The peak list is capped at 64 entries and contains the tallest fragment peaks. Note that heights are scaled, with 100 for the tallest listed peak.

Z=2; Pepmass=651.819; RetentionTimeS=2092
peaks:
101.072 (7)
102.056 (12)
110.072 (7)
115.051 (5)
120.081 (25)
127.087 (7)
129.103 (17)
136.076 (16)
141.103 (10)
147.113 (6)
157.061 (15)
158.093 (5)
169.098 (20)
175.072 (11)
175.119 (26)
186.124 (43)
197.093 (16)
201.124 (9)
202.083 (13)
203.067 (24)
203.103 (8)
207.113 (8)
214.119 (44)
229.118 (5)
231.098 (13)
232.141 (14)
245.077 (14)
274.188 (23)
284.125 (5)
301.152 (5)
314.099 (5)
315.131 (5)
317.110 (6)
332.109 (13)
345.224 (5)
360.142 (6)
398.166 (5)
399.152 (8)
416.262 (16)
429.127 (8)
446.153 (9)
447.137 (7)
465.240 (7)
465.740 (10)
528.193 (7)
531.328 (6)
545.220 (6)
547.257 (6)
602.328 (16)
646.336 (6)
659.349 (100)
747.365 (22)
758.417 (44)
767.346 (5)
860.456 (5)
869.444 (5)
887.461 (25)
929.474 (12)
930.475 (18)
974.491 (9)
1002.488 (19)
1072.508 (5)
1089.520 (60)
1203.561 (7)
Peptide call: NVDNITQEDVR
Probability correct: 99%
Modified residues: none | Chemical formula: C52H87N17O22 | Monoisotopic mass: 1301.6212 Da | Bonds covered: 6 of 10 | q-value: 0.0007 | Protein: Rho GTPase-activating protein 190 (RhoGAPp190, Q9VX32) | Protein's organism: Drosophila melanogaster | Observed mass: 1301.623 Da | Residues whose order the peaks leave open: N1-V2, T6-D9
Annotated peaks: {"y9": 1089.520, "b2": 214.119, "a2": 186.124, "y1": 175.119, "y2": 274.188, "y6": 747.365, "b2-NH3": 197.093, "immonium E": 102.056, "y8": 974.491, "immonium Q": 101.072, "a3": 301.152, "y7": 860.456, "y1-NH3": 158.093}

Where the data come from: The sample was sourced from Drosophila melanogaster. Peptides were produced with trypsin as the protease. MS instrument: Q Exactive | fragmentation: HCD.